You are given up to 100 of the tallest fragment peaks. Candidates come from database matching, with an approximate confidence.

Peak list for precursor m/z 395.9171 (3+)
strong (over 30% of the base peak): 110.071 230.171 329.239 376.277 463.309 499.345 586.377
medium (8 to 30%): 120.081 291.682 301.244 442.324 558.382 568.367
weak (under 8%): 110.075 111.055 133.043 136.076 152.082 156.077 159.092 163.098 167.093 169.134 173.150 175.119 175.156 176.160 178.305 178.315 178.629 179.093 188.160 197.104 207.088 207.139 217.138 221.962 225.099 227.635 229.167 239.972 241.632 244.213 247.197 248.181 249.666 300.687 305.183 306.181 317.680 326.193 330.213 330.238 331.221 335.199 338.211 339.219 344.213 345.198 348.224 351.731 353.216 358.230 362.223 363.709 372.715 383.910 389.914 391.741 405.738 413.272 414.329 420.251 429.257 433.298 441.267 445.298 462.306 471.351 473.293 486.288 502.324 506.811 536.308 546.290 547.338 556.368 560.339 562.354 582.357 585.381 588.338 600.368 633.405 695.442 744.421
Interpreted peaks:
- y1 +K(tmt), 376.28
- y2 +S, 463.31
- y3 +H, 600.37
- y3 2+, 300.69
- y5 +GS, 744.42
- y5 2+, 372.72
- y6 2+ +L, 429.26
- b1 +(tmt)-V, 329.24
- b2 +L, 442.32
- b3 +G, 499.35
- b4 +S, 586.38
- b5 2+ +H, 362.22
- b6 2+ +S, 405.74
- y2-H2O, 445.30
- y3-H2O, 582.36
- y3-H2O 2+, 291.68
- y4-H2O 2+, 335.20
- y5-H2O 2+, 363.71
- y6-H2O 2+, 420.25
- b4-H2O, 568.37
- b5-H2O 2+, 353.22
- a1, 301.24
- a2, 414.33
- a3, 471.35
- a4, 558.38
- p-H2O 3+, 389.91
- internal SH-CO, 197.10
- internal SH-H2O, 207.09
- internal SH, 225.10
- imm H, 110.07
- whole tag, 230.17
Top candidate: (tmt)-VLGSHSK(tmt), probability 0.99
Modifications: a TMT 6/10/11-plex tag on the N-terminus and a TMT 6/10/11-plex tag on K7
Elemental formula: C47[13C]8H94N12[15N]2O14
Intensity explained: 77%
Cleavages seen: 6 of 6
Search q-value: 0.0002
Residues whose order the peaks leave open: none

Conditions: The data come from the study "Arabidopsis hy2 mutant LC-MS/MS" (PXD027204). Organism(s): Arabidopsis thaliana. Digest: trypsin. Measured on Orbitrap Fusion Lumos (HCD).